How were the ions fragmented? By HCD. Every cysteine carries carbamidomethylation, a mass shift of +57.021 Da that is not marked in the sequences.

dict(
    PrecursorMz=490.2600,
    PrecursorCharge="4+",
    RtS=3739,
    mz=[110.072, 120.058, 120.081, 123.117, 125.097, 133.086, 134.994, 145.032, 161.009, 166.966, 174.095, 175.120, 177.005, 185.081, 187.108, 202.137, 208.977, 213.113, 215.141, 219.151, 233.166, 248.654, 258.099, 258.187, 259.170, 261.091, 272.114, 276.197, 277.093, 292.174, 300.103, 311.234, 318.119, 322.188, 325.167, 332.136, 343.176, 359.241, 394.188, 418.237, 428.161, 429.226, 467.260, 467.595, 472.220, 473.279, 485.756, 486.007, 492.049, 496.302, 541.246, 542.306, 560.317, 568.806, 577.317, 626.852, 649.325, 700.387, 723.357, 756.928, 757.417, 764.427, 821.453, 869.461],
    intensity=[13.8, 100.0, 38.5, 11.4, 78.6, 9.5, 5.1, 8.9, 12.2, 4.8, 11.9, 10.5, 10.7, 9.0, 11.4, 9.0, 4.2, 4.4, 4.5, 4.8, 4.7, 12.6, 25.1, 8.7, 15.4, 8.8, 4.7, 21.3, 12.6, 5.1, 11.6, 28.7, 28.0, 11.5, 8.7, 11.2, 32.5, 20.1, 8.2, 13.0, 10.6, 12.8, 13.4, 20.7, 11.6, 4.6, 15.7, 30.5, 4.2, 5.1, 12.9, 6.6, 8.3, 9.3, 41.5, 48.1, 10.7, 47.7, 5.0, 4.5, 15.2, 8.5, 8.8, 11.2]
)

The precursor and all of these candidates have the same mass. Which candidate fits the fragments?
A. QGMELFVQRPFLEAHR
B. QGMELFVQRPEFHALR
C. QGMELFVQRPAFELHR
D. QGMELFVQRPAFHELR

QGMELFVQRPEFHALR, option B. Matched b and y ions stand at 9 for A, 13 for B, 9 for C and 9 for D.

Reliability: 99%
Interpreted peaks:
ion	m/z
imm H	110.072
imm F	120.081
y1	175.120
y4 2+	248.654
b3-NH3	300.103
y5 2+	322.188
y3	359.241
y10 3+	418.237
b4-H2O	428.161
y11 3+	467.260
y11 3+ 13C	467.595
parent-H2O 4+	485.756
parent-NH3 4+	486.007
y4	496.302
b5-H2O	541.246
y9-NH3 2+	568.806
y9 2+	577.317
y10 2+	626.852
b11-H2O 2+	649.325
y11 2+	700.387
b12-NH3 2+	723.357
y12 2+	756.928
y13 2+	821.453
y7	869.461